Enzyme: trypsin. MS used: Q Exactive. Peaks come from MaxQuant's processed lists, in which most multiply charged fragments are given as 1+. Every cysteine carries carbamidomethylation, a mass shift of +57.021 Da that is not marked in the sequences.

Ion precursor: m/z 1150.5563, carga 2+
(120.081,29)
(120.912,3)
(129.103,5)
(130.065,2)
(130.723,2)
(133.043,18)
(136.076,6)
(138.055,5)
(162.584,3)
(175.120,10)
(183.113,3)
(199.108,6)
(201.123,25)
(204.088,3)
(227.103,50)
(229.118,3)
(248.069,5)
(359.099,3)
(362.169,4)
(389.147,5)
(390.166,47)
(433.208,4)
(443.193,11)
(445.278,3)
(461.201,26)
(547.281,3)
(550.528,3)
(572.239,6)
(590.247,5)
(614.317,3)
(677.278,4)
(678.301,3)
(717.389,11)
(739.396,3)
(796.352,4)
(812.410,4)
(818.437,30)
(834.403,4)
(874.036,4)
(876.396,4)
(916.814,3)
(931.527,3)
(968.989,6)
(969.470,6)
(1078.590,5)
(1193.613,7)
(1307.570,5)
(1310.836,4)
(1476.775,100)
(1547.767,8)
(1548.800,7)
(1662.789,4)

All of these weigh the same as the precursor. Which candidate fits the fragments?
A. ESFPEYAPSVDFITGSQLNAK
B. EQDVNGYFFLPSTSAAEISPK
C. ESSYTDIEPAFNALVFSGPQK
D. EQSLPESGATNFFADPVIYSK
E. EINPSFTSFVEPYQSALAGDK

ESFPEYAPSVDFITGSQLNAK, choice A. Count of matched b and y ions: 10 for A, 0 for B, 1 for C, 0 for D and 1 for E.

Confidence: near certain
Marked peaks:
| m/z | ion |
|---|---|
| 445.28 | y4 |
| 717.39 | y7 |
| 818.44 | y8 |
| 931.53 | y9 |
| 1078.59 | y10 |
| 1193.61 | y11 |
| 1476.78 | y14 |
| 968.99 | y18 2+ |
| 461.20 | b4 |
| 590.25 | b5 |
| 129.10 | y1-H2O |
| 201.12 | y2-NH3 |
| 443.19 | b4-H2O |
| 572.24 | b5-H2O |
| 433.21 | a4 |
| 199.11 | int. PE-CO |
| 227.10 | int. PE |
| 362.17 | int. VDF |
| 390.17 | int. PEY |
| 120.08 | imm F |
| 136.08 | imm Y |